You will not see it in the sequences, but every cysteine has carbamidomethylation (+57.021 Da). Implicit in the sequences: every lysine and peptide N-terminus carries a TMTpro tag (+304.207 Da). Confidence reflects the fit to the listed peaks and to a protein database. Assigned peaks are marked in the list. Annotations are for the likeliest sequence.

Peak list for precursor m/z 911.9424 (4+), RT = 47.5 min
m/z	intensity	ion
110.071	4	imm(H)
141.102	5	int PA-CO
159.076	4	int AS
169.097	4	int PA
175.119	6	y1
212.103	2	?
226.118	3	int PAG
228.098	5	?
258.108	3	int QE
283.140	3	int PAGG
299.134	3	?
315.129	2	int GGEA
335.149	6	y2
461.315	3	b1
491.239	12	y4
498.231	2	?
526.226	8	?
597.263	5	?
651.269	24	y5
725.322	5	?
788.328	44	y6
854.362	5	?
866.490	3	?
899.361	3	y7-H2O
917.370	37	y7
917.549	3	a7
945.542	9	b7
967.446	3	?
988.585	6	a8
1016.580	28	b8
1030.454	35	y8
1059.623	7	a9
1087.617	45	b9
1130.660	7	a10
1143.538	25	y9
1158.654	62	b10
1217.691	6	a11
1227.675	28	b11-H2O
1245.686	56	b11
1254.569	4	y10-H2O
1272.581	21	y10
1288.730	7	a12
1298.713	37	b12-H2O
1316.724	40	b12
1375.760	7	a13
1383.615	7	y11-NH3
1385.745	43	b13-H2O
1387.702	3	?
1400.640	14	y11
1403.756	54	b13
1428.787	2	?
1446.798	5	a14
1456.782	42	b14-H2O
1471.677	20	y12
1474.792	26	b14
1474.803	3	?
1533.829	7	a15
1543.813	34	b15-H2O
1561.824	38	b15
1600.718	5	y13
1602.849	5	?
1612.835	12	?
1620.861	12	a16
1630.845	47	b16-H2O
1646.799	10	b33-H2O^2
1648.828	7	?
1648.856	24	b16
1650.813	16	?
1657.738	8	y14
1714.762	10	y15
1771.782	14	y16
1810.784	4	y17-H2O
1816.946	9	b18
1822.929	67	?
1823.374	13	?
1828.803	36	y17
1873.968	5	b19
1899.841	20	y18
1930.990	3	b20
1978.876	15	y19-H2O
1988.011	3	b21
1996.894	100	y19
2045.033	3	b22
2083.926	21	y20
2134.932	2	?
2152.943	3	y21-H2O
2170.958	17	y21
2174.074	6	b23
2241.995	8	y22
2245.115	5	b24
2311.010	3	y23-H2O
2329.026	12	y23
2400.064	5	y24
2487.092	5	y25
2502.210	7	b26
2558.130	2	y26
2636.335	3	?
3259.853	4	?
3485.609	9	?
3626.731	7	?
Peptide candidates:
#1 RPAASSAAAASASASSPAGGGGEAQELLEHCGVCR (0.99)
Mods: only the fixed ones
Molecular formula: C141[13C]7H243N47[15N]2O54S2
Source protein: Transcription intermediary factor 1-beta (Trim28, O08629)
Residues: 37-71
Protein's organism: Rattus norvegicus
Residues whose order the peaks leave open: P2-A7, G32-V33

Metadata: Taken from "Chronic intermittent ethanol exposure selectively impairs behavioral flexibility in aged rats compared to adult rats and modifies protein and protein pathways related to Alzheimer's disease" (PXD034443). Source organism: Rattus norvegicus. The proteins underwent trypsin digestion. Which instrument? Q Exactive HF.